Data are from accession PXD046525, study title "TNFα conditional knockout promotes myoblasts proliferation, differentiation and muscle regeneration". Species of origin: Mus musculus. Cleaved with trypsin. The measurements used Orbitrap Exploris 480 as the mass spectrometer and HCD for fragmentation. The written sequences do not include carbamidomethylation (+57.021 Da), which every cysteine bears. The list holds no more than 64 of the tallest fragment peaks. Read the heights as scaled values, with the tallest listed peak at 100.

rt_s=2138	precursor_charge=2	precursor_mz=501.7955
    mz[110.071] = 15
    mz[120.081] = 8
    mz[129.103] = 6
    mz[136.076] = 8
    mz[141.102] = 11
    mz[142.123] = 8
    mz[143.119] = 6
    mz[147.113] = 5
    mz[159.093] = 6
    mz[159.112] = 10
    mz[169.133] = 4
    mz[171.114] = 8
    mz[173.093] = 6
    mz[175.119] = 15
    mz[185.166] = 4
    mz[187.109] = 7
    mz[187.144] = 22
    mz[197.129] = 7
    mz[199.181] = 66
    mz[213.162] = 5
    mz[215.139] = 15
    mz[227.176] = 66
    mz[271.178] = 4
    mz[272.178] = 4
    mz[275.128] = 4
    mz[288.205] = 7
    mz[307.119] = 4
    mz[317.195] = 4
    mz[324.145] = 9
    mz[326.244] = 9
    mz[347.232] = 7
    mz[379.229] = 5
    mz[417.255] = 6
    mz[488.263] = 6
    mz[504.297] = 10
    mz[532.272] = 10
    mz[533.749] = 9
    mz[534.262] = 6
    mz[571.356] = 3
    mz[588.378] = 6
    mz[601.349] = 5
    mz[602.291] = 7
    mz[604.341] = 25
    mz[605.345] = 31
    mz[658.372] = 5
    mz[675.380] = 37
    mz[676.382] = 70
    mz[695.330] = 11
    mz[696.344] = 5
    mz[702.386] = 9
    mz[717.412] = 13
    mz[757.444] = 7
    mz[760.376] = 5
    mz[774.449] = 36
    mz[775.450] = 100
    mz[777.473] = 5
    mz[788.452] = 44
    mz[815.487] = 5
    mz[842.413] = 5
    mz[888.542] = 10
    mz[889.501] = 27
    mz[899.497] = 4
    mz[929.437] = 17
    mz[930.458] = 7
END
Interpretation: LTAEQLSLK
Conf.: 99%
Theoretical neutral mass: 1001.5757 Da
Intensity explained: 17%
Bonds covered: 6 of 8
Ion assignments: y1-H2O 129.10, y1 147.11, a2 187.14, b2-H2O 197.13, b2 215.14, y3 347.23, y5 588.38, y6 717.41, y7 788.45, y8 889.50
Looks chimeric with: LLVATSVAAR (2+, m/z 500.81): y1 175.12, b2 227.18, y3 317.20, b3 326.24, y6 604.34, y7 675.38, y8 774.45